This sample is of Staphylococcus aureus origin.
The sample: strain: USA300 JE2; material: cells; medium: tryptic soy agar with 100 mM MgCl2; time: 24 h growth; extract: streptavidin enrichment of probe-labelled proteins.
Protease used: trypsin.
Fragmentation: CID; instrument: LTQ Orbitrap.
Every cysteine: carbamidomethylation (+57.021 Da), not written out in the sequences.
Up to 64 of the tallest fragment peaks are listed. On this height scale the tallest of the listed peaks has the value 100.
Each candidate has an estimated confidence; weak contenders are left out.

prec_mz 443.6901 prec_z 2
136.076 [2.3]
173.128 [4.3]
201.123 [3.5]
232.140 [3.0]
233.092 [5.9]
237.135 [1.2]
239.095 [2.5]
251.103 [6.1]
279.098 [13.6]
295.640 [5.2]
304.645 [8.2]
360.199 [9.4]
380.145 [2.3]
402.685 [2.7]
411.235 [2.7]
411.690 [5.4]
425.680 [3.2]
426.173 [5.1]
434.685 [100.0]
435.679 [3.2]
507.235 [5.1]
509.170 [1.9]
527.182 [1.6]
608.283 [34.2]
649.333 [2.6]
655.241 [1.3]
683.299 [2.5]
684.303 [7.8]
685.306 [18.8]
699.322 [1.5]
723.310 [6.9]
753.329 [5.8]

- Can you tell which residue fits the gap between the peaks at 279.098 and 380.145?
  The gap equals 101.047 and corresponds to threonine (T), which has a residue mass of 101.048.

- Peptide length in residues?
  A total of 7 residues.

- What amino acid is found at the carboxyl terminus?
  R, that is, arginine.

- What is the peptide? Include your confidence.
  YDTM(+15.99)QGR
P(correct): 99%

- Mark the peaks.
  434.69 → prec-H2O(2+)
608.28 → y5
279.10 → b2
360.20 → y3
304.65 → y5(2+)
723.31 → y6
251.10 → a2
411.69 → prec-CH4SO(2+)
295.64 → y5-H2O(2+)
507.24 → y4
232.14 → y2
380.15 → b3
136.08 → Y immonium
509.17 → b4-H2O
527.18 → b4
655.24 → b5

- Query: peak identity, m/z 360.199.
  What appears at m/z 360.199 is y3, namely the last 3 residues (QGR), charge 1+.

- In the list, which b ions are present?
  b2, b3, b4 and b5.